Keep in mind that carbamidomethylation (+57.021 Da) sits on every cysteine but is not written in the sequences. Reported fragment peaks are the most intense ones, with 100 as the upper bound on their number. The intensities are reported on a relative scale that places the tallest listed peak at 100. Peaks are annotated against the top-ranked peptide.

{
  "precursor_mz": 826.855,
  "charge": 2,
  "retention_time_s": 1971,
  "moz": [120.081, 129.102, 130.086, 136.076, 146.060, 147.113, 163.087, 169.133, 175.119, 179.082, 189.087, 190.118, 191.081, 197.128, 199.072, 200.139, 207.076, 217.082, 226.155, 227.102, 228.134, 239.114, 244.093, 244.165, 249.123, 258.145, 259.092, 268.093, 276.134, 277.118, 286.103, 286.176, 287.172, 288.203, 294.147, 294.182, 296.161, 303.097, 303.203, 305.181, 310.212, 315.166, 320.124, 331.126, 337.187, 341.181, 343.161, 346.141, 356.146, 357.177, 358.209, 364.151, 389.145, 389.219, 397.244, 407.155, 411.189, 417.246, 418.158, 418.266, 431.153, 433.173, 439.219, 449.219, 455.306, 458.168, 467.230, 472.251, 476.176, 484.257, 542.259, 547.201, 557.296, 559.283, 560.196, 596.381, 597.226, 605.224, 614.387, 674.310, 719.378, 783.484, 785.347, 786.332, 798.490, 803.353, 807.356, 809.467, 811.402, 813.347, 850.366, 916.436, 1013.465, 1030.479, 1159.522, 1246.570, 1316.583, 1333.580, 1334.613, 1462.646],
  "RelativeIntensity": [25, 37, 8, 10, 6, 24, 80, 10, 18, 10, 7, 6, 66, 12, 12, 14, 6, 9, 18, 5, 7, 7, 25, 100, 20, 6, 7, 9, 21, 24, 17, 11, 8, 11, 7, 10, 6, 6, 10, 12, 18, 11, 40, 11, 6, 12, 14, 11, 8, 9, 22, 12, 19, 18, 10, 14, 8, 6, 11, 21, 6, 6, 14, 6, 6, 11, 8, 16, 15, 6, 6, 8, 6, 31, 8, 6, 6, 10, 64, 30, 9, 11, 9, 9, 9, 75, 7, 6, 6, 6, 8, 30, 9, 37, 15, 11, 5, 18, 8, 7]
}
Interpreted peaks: y1 +K (147.11) | y2 +P (244.17) | y3 +N (358.21) | y4 +N (472.25) | y5 +S (559.28) | y6 +D (674.31) | y7 +E (803.35) | y8 +I (916.44) | y9 +N (1030.48) | y10 +E (1159.52) | y12 +SS (1333.58) | b1 +[Carbamyl]-F (191.08) | b2 +E (320.12) | b3 +S (407.16) | y1-H2O (129.10) | y1-NH3 (130.09) | y2-H2O (226.16) | y3-NH3 (341.18) | y5-NH3 (542.26) | y7-H2O (785.35) | y7-NH3 (786.33) | b3-H2O (389.15) | b4-H2O (476.18) | b5-H2O (605.22) | a1 (163.09) | int. ES-CO (189.09) | int. ES-H2O (199.07) | int. NI-CO (200.14) | int. ES (217.08) | int. NI (228.13) | int. EN (244.09) | int. SEN (331.13) | int. ENI (357.18) | int. SSEN (418.16) | int. DSNN (431.15) | immonium F (120.08)
Best candidate: [Carbamyl]-FESSENIEDSNNPK - 0.99
PTMs: carbamylation on the N-terminus | Formula: C67H101N19O30 | Calculated monoisotopic mass: 1651.6962 Da | Residues the ladder does not order: none

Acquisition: Taxon: Homo sapiens. The sample: clinical group: histologically normal; time: adult; material: monocytes; extract: basic reversed-phase peptide fractionation; method: basic reversed-phase fractionation, LTQ Orbitrap Elite; fraction: 06. Fragmentation: HCD.